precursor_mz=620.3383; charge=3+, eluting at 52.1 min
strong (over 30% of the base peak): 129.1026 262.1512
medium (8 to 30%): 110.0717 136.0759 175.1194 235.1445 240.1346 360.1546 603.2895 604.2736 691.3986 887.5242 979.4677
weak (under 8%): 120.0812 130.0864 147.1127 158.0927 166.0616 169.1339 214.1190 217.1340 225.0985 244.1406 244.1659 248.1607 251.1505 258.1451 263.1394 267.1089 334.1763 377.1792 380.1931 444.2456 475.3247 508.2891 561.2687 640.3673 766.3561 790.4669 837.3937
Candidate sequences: {"LC[+47.9847]VLHEKTPVSEKVTK": 0.35}
Observed mass: 1857.993 Da
Ion assignments: 147.1127 [y1], 248.1607 [y2], 475.3247 [y4], 691.3986 [y6], 790.4669 [y7], 887.5242 [y8], 129.1026 [y1-18], 130.0864 [y1-17], 110.0717 [immonium H]

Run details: In terms of species, the sample is from Mus musculus. Conditions of this sample: strain: C57BL/6J; material: isolated lung alveolar type 2 cells; genotype: Sftpc I73T knock-in with Emc3 deletion in AT2 cells (I73T/CreERT;Emc3 flox/flox). Enzyme: trypsin. Recorded with HCD fragmentation (instrument: Q Exactive HF).